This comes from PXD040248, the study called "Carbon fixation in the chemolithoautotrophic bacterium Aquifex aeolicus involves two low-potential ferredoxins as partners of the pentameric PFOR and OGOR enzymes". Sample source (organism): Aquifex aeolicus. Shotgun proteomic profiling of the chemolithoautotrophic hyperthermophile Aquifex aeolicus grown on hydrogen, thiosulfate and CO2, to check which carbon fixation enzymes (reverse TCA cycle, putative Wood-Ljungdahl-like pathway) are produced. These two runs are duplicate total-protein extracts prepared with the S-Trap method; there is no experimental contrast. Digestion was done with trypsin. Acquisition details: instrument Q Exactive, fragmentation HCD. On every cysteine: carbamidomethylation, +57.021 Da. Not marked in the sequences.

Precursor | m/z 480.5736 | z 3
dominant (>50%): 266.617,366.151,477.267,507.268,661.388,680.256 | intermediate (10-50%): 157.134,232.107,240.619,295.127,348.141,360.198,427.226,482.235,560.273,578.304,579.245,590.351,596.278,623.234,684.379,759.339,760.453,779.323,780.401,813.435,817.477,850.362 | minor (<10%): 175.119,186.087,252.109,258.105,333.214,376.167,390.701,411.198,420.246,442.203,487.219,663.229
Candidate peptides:
1. HNNPCGVALGSSVK: 99%
PTMs: only the fixed ones
Elemental formula: C59H98N20O20S
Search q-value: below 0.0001
Protein: Bifunctional purine biosynthesis protein PurH (purH, O67775)
Protein positions: 271-284
Protein's organism: Aquifex aeolicus
Order not fixed by the main ion series: H1-N2, S12-K14
Annotated peaks: 661.388 [y7]; 680.256 [b6]; 477.267 [y5]; 366.151 [b3]; 590.351 [y6]; 817.477 [y9]; 779.323 [b7]; 850.362 [b8]; 348.141 [b3-H2O]; 232.107 [b4++]; 623.234 [b5]; 760.453 [y8]; 252.109 [b2]; 663.229 [b6-NH3]; 420.246 [y4]; 333.214 [y3]